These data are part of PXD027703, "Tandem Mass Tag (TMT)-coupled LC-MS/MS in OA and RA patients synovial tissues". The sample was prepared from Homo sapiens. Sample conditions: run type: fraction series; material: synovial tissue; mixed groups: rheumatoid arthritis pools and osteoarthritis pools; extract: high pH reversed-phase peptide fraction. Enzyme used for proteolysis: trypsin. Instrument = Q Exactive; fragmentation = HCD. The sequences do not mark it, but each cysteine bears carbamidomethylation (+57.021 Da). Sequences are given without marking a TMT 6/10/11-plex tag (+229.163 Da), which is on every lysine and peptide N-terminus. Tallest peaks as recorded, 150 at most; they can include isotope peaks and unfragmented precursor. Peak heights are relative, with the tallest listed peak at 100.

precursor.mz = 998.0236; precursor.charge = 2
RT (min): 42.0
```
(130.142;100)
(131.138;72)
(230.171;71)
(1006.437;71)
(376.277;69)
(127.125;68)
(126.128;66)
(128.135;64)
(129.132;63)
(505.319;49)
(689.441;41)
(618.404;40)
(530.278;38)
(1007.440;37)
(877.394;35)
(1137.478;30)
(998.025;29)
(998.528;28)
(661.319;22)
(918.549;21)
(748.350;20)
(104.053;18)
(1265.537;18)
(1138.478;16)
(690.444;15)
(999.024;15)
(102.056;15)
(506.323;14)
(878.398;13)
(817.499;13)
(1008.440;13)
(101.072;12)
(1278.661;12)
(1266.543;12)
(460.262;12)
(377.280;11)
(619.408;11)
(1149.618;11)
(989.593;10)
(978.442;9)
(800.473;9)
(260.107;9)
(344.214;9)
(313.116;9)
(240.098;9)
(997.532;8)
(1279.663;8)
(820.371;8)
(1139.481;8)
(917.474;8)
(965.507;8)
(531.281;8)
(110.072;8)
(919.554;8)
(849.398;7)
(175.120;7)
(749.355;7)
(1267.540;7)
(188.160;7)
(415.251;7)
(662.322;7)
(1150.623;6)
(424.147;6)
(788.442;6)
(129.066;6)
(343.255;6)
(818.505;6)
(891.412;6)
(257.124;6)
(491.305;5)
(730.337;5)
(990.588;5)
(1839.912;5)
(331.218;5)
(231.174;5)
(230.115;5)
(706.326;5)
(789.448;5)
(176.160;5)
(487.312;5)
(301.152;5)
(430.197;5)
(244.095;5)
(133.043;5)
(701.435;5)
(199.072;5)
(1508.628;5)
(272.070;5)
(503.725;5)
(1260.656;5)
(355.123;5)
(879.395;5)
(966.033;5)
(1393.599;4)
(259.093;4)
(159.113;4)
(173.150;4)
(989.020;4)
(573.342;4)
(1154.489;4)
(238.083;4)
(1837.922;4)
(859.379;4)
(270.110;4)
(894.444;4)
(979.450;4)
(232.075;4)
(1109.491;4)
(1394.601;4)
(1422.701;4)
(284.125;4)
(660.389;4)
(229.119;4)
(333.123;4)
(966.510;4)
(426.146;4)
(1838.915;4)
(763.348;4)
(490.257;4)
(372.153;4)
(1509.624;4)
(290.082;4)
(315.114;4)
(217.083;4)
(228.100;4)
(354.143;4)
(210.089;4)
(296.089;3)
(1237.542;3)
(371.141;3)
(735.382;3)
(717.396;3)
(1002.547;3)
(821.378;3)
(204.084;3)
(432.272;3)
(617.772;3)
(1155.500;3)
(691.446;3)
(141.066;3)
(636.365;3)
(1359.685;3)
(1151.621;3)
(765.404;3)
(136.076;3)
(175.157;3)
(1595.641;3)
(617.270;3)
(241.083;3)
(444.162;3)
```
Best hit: TEISGAEIAEEMEK
Match confidence: 99%
Alternatives: none in contention
Mods: only the fixed ones
Chemical formula: C79[13C]8H145N17[15N]2O31S
Precursor error: +2.1 ppm
Share of listed intensity explained: 47%
Bond coverage: 12 of 13
Observed mass: 1994.033 Da
Order not shown by the fragments: I8-A9
Explained peaks:
* 102.056 = Imm-E
* 104.053 = Imm-M
* 126.128 = reporter
* 127.125 = reporter
* 128.135 = reporter
* 129.132 = reporter
* 130.142 = reporter
* 131.138 = reporter
* 230.171 = cleaved tag
* 231.174 = cleaved tag iso1
* 331.218 = b1
* 376.277 = y1
* 377.280 = y1 iso1
* 432.272 = a2
* 460.262 = b2
* 487.312 = y2-H2O
* 505.319 = y2
* 506.323 = y2 iso1
* 573.342 = b3
* 636.365 = y3
* 660.389 = b4
* 717.396 = b5
* 765.404 = y4
* 788.442 = b6
* 789.448 = b6 iso1
* 894.444 = y5
* 917.474 = b7
* 989.020 = precursor-H2O(2+)
* 998.025 = precursor(2+)
* 998.528 = precursor(2+) iso1
* 999.024 = precursor(2+) iso2
* 1260.656 = y9-H2O
* 1278.661 = y9
* 1279.663 = y9 iso1
* 1359.685 = b11
* 1422.701 = y11